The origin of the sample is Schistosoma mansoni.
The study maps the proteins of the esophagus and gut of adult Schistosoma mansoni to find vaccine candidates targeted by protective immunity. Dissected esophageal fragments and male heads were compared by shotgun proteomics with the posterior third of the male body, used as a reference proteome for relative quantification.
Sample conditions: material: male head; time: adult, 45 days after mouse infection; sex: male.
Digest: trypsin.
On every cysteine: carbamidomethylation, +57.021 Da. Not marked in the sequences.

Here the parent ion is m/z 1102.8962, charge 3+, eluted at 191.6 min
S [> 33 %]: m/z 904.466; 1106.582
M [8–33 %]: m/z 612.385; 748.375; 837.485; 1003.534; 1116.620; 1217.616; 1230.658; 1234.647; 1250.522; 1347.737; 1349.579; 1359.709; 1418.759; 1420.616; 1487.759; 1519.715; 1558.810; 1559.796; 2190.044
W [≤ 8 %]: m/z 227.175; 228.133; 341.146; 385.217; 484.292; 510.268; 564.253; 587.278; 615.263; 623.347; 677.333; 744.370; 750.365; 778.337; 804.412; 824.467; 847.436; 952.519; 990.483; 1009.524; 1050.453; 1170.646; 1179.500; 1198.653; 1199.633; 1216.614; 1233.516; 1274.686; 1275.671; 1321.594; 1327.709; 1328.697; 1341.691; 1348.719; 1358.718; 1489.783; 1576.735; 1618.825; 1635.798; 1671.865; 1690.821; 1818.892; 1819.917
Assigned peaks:
| m/z | ion |
|---|---|
| 564.253 | y5 |
| 677.333 | y6 |
| 748.375 | y7 |
| 847.436 | y8 |
| 904.466 | y9 |
| 1003.534 | y10 |
| 1116.620 | y11 |
| 1230.658 | y12 |
| 1358.718 | y13 |
| 1558.810 | y15 |
| 1671.865 | y16 |
| 385.217 | b3 |
| 484.292 | b4 |
| 612.385 | b5 |
| 824.467 | b7 |
| 952.519 | b8 |
| 1198.653 | b10 |
| 1327.709 | b11 |
| 1487.759 | b12 |
| 744.370 | b12^2+ |
| 1818.892 | b15 |
| 2190.044 | b18 |
| 1341.691 | y13-NH3 |
| 228.133 | int(GVA) |
| 341.146 | int(PDQ) |
| 587.278 | int(PDQFV) |
| 1359.709 | y13 13C |
Assignment: LRDVKPDQFVECFIAEQNLVGVAIGCATR via the M+1 peak
Conf.: 0.85
PTMs: only the fixed ones | Elemental formula: C144H233N41O44S2 | Theoretical neutral mass: 3304.6697 Da | Bond coverage: 20 of 28 | Order not fixed by the main ion series: L1-D3, P6-D7, F9-V10, G25-R29